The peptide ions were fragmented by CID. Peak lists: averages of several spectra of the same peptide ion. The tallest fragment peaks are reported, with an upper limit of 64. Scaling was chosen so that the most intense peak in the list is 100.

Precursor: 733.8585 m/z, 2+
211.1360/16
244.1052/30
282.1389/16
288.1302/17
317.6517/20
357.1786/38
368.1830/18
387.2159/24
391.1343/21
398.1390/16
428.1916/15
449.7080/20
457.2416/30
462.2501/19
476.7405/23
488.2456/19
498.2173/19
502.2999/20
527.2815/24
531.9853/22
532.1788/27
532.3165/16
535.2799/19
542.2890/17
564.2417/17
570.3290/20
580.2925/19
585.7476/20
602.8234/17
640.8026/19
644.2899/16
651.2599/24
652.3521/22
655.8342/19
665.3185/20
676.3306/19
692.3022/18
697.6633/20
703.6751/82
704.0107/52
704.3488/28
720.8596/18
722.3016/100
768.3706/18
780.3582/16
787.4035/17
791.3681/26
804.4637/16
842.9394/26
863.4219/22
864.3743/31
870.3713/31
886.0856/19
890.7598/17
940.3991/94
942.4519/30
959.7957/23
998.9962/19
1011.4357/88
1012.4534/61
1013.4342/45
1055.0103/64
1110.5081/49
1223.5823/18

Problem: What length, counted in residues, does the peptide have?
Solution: 13 residues.

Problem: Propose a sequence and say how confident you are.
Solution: GWLVAAFASEMER
Chance of being right: 0.99

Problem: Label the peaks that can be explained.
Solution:
722.3016 → y6
940.3991 → y8
1011.4357 → y9
1012.4534 → y9 13C
1110.5081 → y10
357.1786 → b3
244.1052 → b2
651.2599 → y5
527.2815 → b5
580.2925 → b6-H2O
1223.5823 → y11
564.2417 → y4

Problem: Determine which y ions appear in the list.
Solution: y4, y5, y6, y8, y9, y10 and y11.

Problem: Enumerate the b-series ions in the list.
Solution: b2, b3 and b5.

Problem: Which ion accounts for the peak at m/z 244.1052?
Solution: The peak at m/z 244.1052 is b2: the first 2 residues (GW), charge 1+.

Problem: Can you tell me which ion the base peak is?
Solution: Ion y6 is the peak at m/z 722.3016: the last 6 residues (ASEMER), charge 1+.